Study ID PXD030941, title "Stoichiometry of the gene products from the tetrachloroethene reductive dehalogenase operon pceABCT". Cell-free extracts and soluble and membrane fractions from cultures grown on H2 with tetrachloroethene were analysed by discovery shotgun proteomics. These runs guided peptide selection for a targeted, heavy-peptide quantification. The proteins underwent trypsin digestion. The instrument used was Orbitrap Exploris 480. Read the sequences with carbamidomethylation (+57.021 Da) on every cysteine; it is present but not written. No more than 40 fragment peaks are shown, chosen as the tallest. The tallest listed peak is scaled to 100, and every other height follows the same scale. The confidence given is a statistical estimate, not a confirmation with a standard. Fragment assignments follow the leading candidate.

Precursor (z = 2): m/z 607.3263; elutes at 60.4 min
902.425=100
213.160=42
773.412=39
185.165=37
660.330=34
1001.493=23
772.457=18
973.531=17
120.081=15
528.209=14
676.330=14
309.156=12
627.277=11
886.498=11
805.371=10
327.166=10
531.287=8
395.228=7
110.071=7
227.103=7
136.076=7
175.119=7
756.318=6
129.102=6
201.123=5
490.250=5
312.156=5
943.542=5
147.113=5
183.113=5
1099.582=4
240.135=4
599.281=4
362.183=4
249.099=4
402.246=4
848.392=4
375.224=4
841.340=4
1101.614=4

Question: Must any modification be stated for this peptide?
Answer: No.

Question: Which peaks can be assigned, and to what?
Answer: [(147.113, "y1 +K"), (375.224, "y3 +VE"), (490.250, "y4 +D"), (676.330, "y5 +W"), (805.371, "y6 +E"), (902.425, "y7 +P"), (1001.493, "y8 +V"), (213.160, "b2 +VI"), (129.102, "y1-H2O"), (185.165, "a2"), (227.103, "internal-PE"), (528.209, "internal-PEWD"), (627.277, "internal-PEWDV"), (756.318, "internal-PEWDVE")]

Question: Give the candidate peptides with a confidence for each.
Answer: VIVPEWDVEK (confidence 0.99)

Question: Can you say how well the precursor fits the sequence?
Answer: The mass error is -0.8 ppm, as the calculated m/z is 607.3268.

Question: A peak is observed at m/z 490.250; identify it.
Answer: mz=490.250; ion=y4; description=the last 4 residues (DVEK), charge 1+